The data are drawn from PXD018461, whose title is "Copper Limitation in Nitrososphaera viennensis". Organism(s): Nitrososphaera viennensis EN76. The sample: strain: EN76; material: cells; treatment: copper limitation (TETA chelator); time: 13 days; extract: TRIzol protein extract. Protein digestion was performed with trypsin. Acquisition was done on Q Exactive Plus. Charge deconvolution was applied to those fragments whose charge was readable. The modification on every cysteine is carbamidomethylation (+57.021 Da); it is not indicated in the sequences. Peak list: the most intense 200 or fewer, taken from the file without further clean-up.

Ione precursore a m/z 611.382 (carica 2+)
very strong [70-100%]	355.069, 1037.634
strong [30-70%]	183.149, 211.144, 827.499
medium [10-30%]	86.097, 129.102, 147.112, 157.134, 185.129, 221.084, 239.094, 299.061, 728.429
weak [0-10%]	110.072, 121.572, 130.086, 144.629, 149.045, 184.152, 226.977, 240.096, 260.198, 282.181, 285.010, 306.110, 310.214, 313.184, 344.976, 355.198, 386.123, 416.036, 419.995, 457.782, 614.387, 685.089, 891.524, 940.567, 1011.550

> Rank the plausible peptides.
LAPIVNPEKIK
Confidence in the match: 99%

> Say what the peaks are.
ion	m/z
y1	147.112
y2	260.198
y5	614.387
y6	728.429
y7	827.499
y9	1037.634
b2	185.129
b3	282.181
y1-18	129.102
y1-17	130.086
a2	157.134
internal PI-28	183.149
internal PI	211.144
internal PIV	310.214
internal PEK	355.198
imm. L/I	86.097
internal PI-28+i	184.152

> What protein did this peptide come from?
Thaumarchaeal output domain-containing protein (NVIE_018120, A0A060HRD0), residues 276 to 286.

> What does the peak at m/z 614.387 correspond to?
m/z 614.387 = y5; the last 5 residues (PEKIK), charge 1+.